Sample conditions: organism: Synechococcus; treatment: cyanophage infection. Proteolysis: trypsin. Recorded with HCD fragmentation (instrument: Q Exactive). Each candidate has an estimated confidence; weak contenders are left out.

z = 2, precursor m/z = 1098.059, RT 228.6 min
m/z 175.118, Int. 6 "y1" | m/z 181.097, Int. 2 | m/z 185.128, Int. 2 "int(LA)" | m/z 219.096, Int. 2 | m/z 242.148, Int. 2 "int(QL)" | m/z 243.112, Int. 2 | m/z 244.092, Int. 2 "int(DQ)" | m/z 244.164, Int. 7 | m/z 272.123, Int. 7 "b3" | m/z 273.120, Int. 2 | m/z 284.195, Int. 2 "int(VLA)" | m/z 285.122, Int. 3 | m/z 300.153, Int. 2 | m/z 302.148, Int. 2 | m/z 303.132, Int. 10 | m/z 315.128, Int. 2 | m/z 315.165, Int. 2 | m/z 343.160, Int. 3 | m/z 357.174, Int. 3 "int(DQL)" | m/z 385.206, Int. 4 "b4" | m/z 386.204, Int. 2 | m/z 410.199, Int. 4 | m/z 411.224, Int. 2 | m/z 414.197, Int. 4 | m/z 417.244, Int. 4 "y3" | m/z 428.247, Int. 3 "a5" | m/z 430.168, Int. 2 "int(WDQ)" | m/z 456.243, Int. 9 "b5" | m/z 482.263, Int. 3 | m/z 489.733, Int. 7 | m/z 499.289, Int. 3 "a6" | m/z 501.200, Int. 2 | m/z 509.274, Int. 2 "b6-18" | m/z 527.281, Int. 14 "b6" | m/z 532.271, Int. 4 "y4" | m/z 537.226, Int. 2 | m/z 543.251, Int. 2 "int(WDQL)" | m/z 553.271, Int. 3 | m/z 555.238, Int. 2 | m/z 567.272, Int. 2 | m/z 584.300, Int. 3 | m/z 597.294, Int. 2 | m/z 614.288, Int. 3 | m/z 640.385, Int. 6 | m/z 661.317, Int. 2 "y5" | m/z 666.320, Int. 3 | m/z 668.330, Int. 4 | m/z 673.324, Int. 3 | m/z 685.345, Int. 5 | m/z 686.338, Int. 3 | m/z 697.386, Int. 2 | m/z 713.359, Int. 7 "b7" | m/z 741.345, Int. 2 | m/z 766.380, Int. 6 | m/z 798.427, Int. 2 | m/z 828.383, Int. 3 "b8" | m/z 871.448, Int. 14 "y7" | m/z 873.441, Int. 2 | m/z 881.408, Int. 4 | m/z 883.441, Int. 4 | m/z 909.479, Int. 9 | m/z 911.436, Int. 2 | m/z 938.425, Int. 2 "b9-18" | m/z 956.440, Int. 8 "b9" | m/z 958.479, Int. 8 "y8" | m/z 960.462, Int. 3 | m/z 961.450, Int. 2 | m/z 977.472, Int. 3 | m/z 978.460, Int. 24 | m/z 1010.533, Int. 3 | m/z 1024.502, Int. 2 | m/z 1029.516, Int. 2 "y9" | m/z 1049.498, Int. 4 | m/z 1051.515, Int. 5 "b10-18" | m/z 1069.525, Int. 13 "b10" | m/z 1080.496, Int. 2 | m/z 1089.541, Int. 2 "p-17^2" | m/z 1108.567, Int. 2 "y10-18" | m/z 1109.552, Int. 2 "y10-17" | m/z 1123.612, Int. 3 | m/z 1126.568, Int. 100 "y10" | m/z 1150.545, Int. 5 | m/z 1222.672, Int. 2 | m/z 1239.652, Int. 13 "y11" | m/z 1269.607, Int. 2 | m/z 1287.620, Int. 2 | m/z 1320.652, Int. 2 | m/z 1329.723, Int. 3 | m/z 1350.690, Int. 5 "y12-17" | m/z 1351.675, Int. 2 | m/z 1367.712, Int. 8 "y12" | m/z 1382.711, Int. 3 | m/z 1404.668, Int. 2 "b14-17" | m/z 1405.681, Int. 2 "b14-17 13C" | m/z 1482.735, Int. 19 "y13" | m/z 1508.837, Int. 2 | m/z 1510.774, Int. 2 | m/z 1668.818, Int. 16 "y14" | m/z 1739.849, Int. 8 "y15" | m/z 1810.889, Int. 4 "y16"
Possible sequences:
1. GDVLAAWDQLPASPLEDLER [90%]
Calculated monoisotopic mass: 2194.0906 Da | Bonds covered: 15 of 19 | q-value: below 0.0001 | Order not shown by the fragments: G1-V3, P14-L15, L18-E19